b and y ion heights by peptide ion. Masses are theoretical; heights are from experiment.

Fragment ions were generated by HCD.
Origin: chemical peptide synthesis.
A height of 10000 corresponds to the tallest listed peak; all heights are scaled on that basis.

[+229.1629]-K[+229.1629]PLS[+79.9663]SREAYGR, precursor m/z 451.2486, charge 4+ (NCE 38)
175.1190 ... 4299 y1 | 198.1055 ... 400 y3 2+ |
232.1404 ... 2800 y2 | 294.2177 ... 10000 b1 2+ |
342.7441 ... 500 b2 2+ | 376.1959 ... 500 y6 2+ |
395.2037 ... 5298 y3 | 399.2861 ... 1700 b3 2+ |
419.7119 ... 5698 y7 2+ | 466.2408 ... 6602 y4 |
526.3013 ... 1000 b5 2+ | 587.4281 ... 1200 b1 |
595.2834 ... 5400 y5

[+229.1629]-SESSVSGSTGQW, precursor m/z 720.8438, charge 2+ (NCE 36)
205.0972 ... 1700 y1 | 317.2022 ... 600 b1 |
446.2448 ... 1899 b2 | 533.2769 ... 2400 b3 |
620.3089 ... 10000 b4 | 719.3773 ... 7798 b5 |
806.4093 ... 4600 b6 | 863.4308 ... 4800 b7 |
950.4628 ... 4500 b8 | 1051.5105 ... 1300 b9 |
1108.5320 ... 1500 b10 | 1236.5906 ... 900 b11

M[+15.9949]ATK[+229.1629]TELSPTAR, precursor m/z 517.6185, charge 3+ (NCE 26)
175.1190 ... 1000 y1 | 219.0798 ... 3999 b2 |
222.6319 ... 1100 y4 2+ | 320.1275 ... 1300 b3 |
339.1963 ... 2700 b4 2+ | 389.7202 ... 1200 b5 2+ |
444.2565 ... 4800 y4 | 454.2415 ... 3799 b6 2+ |
510.7835 ... 900 b7 2+ | 531.2885 ... 6602 y5 |
616.3640 ... 3899 y9 2+ | 644.3726 ... 10000 y6 |
666.8879 ... 4500 y10 2+ | 702.4064 ... 2000 y11 2+ |
773.4152 ... 3000 y7 | 874.4629 ... 4099 y8

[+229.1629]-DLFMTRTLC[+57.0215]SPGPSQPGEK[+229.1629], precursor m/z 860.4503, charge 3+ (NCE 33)
330.1999 ... 400 y4 2+ | 345.1971 ... 3999 b1 |
376.2757 ... 5601 y1 | 458.2812 ... 1899 b2 |
497.2731 ... 200 b6 2+ | 505.3183 ... 500 y2 |
547.7969 ... 300 b7 2+ | 562.3398 ... 1600 y3 |
563.3087 ... 500 y9 2+ | 604.3390 ... 200 b8 2+ |
605.3496 ... 2100 b3 | 659.3926 ... 10000 y4 |
684.3543 ... 600 b9 2+ | 727.8703 ... 600 b10 2+ |
736.3901 ... 2000 b4 | 776.3967 ... 300 b11 2+ |
787.4511 ... 500 y5 | 804.9074 ... 800 b12 2+ |
837.4378 ... 1100 b5 | 853.4338 ... 400 b13 2+ |
874.4832 ... 500 y6 | 896.9498 ... 800 b14 2+ |
960.9791 ... 700 b15 2+ | 971.5359 ... 1000 y7 |
988.0005 ... 200 y16 2+ | 993.5389 ... 500 b6 |
1009.5055 ... 600 b16 2+ | 1028.5574 ... 800 y8 |
1061.5348 ... 500 y17 2+ | 1102.5375 ... 300 b18 2+ |
1118.0768 ... 600 y18 2+ | 1125.6101 ... 1200 y9 |
1212.6422 ... 1801 y10 | 1454.7333 ... 400 b10 |
1608.8075 ... 500 b12

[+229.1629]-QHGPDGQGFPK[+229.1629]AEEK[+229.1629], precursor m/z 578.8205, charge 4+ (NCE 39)
120.0811 ... 600 immonium F | 248.1475 ... 1801 b2 2+ |
276.6582 ... 1899 b3 2+ | 325.1846 ... 300 b4 2+ |
358.2288 ... 2300 b1 | 376.2757 ... 800 y1 |
382.6981 ... 2800 b5 2+ | 387.2411 ... 500 y6 3+ |
411.2088 ... 1000 b6 2+ | 475.2381 ... 1500 b7 2+ |
495.2877 ... 2400 b2 | 503.7488 ... 2400 b8 2+ |
505.3183 ... 900 y2 | 531.8316 ... 800 y5 2+ |
552.3091 ... 2300 b3 | 577.2830 ... 200 b9 2+ |
580.3580 ... 10000 y6 2+ | 634.3609 ... 500 y3 |
652.3511 ... 100 y14 3+ | 653.8922 ... 800 y7 2+ |
682.4030 ... 2600 y8 2+ | 705.3980 ... 700 y4 |
746.4322 ... 300 y9 2+ | 764.3889 ... 300 b5 |
774.9429 ... 1200 y10 2+ | 821.4103 ... 200 b6 |
832.4564 ... 500 y11 2+ | 880.9828 ... 100 y12 2+ |
1159.7087 ... 100 y6

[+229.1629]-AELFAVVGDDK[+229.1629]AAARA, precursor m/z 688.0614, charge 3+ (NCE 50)
246.1561 ... 900 y2 | 301.2073 ... 4199 b1 |
317.1932 ... 800 y3 | 388.2303 ... 1100 y4 |
408.7663 ... 600 y6 2+ | 430.2499 ... 10000 b2 |
459.2674 ... 600 y5 | 466.2798 ... 300 y7 2+ |
543.3340 ... 6602 b3 | 690.4024 ... 4299 b4 |
760.4252 ... 200 y13 2+ | 761.4395 ... 2600 b5 |
816.5253 ... 900 y6 | 860.5079 ... 900 b6 |
931.5522 ... 300 y7 | 1103.6007 ... 200 y9 |
1131.6248 ... 200 b9 | 1202.6691 ... 200 y10 |
1301.7374 ... 100 y11 | 1372.7745 ... 100 y12

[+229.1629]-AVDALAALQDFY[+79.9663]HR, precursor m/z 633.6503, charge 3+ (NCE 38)
175.1190 ... 3401 y1 | 301.2073 ... 700 b1 |
312.1779 ... 1200 y2 | 400.2757 ... 600 b2 |
515.3027 ... 4199 b3 | 555.2075 ... 1700 y3 |
586.3398 ... 10000 b4 | 699.4238 ... 8901 b5 |
702.2759 ... 3701 y4 | 770.4610 ... 6001 b6 |
817.3029 ... 4399 y5 | 841.4981 ... 5498 b7 |
945.3615 ... 600 y6 | 954.5822 ... 500 b8 |
1058.4456 ... 1500 y7 | 1129.4827 ... 800 y8

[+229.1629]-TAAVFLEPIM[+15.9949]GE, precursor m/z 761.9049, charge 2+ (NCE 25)
352.1173 ... 3401 y3 | 465.2014 ... 200 y4 |
473.2921 ... 400 b3 | 562.2542 ... 7998 y5 |
572.3605 ... 1400 b4 | 691.2967 ... 500 y6 |
719.4290 ... 1400 b5 | 804.3808 ... 100 y7 |
832.5130 ... 2100 b6 | 951.4492 ... 100 y8 |
961.5556 ... 10000 b7 | 1058.6084 ... 200 b8 |
1171.6924 ... 1200 b9

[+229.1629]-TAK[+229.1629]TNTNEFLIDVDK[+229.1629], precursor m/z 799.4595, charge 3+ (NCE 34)
331.2179 ... 1000 b1 | 376.2757 ... 9165 y1 |
380.2601 ... 667 b3 2+ | 402.2550 ... 500 b2 |
430.7839 ... 500 b4 2+ | 487.8054 ... 1500 b5 2+ |
491.3027 ... 3333 y2 | 538.3292 ... 1333 b6 2+ |
590.3711 ... 5000 y3 | 595.3507 ... 3167 b7 2+ |
659.8720 ... 10000 b8 2+ | 661.3637 ... 667 y9 2+ |
705.3980 ... 7334 y4 | 733.4062 ... 8667 b9 2+ |
759.5129 ... 333 b3 | 789.9482 ... 6167 b10 2+ |
818.4821 ... 5166 y5 | 846.4902 ... 1333 b11 2+ |
904.0037 ... 2000 b12 2+ | 931.5662 ... 2167 y6 |
974.6035 ... 333 b5 | 1011.0514 ... 333 b14 2+ |
1033.5803 ... 333 y14 2+ | 1078.6345 ... 833 y7 |
1189.6941 ... 333 b7 | 1207.6771 ... 333 y8 |
1318.7367 ... 333 b8